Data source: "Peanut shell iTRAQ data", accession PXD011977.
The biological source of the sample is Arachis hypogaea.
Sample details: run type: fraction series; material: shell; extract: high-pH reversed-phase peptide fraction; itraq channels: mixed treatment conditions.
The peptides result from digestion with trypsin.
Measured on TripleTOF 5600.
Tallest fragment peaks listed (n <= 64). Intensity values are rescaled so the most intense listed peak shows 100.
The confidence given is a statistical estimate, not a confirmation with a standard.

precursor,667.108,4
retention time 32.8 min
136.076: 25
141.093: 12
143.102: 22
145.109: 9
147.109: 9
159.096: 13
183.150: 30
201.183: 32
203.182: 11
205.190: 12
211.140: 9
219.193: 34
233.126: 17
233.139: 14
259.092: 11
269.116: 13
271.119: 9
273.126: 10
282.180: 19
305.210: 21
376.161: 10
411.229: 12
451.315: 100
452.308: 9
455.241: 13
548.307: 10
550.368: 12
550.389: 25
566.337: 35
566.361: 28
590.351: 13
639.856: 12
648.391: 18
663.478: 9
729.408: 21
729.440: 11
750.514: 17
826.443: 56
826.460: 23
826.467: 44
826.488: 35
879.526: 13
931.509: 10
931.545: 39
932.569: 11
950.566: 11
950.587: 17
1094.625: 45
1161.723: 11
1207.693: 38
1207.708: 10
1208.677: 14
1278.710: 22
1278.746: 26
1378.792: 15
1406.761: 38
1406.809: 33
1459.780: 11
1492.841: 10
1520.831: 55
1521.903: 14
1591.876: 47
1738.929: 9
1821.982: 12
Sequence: [iTRAQ8plex]-LLREDYLAQNAFTPYDK[iTRAQ8plex] [99%]
Mods: an iTRAQ 8-plex tag on the N-terminus and an iTRAQ 8-plex tag on K17
Formula: C108[13C]14H189N29[15N]2O35
Matched intensity: 41%
Bonds covered: 12 of 16
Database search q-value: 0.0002
Fragment assignments: 136.076 [immonium Y], 305.210 [whole tag], 451.315 [y1], 566.337 [y2], 729.408 [y3], 826.460 [y4], 931.545 [b5], 1094.625 [b6], 1207.693 [b7], 1278.746 [b8], 1378.792 [a9], 1406.809 [b9], 1492.841 [a10], 1520.831 [b10], 1591.876 [b11], 1738.929 [b12], 1821.982 [b13-H2O]